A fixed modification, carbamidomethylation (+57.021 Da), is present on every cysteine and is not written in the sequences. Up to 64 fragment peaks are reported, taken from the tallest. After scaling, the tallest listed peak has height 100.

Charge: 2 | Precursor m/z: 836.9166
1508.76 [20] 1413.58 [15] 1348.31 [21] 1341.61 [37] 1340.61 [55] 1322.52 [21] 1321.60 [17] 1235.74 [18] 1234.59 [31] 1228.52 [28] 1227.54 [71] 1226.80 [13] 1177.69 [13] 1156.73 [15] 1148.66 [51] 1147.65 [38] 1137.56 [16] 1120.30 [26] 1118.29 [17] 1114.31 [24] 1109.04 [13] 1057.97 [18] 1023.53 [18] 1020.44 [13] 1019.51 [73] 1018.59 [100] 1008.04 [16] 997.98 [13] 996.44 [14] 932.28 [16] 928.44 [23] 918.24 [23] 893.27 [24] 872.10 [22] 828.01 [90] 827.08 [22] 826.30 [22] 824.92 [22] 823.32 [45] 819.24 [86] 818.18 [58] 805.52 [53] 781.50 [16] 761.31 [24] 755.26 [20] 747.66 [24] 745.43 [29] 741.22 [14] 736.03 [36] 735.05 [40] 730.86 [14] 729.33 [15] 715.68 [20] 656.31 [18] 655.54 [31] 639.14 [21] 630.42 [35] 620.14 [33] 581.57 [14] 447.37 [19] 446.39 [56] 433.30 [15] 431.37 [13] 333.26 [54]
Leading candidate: GFFSSEWSDAILSVK
ID confidence: 99%
Alternative assignments: none
Theoretical neutral mass: 1671.8144 Da
Bonds covered: 10 of 14
Organism: Ceratopteris richardii
Observed mass: 1671.819 Da
Residues whose order the peaks leave open: G1-F2, W7-S8, S13-K15
Fragment ions:
333.26,y3
446.39,y4
447.37,y4 M+1
630.42,y6
735.05,y13(2+)
745.43,y7
823.32,b7-H2O
828.01,prec-H2O(2+)
928.44,b8
1018.59,y9
1019.51,y9 M+1
1114.31,b10
1147.65,y10
1227.54,b11
1228.52,b11 M+1
1234.59,y11
1235.74,y11 M+1
1321.60,y12
1322.52,b12-H2O
1340.61,b12
1341.61,b12 M+1
1508.76,b14-H2O

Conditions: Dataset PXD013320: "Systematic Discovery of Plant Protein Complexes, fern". The biological material was derived from Ceratopteris richardii. enzyme=trypsin. MS instrument: Orbitrap Fusion. Fragments were measured at unit resolution, so match them within 0.5 m/z.